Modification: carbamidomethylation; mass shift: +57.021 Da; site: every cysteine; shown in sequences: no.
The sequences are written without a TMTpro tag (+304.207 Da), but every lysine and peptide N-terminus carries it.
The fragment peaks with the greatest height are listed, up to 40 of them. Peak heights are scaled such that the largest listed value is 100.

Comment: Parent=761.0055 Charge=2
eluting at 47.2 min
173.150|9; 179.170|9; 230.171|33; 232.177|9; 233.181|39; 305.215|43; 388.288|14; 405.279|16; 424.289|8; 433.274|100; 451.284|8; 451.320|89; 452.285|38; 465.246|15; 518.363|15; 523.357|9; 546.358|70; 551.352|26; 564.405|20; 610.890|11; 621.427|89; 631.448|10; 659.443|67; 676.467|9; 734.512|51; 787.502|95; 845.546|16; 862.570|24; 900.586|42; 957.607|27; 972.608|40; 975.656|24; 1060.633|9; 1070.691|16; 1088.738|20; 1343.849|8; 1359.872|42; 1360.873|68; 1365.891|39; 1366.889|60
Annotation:
451.320,y1 +K
564.405,y2 +L
621.427,y3 +G
734.512,y4 +I
862.570,y5 +Q
975.656,y6 +L
1088.738,y7 +L
433.274,b1 +Q
546.358,b2 +L
659.443,b3 +L
787.502,b4 +Q
900.586,b5 +I
957.607,b6 +G
1070.691,b7 +L
845.546,y5-NH3
405.279,a1
518.363,a2
631.448,a3
305.215,intact tag
Sequence: QLLQIGLK
Assignment confidence: confident
Molecular formula: C58[13C]14H127N13[15N]4O17
Monoisotopic mass: 1519.9947 Da
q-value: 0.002
Measured neutral mass: 1519.996 Da
Specificity: one end was not made by the enzyme

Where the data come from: The sample comes from Homo sapiens. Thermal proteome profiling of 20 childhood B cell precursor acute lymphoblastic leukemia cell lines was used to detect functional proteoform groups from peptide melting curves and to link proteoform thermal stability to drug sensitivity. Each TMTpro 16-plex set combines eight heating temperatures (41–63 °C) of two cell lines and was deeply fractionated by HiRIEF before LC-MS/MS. Conditions of this sample: material: cells; health: childhood B cell precursor acute lymphoblastic leukemia; extract: soluble protein after heat treatment; fraction: 56. The sample was digested using trypsin. Peptides were fragmented with HCD and the spectra were recorded on Q Exactive HF.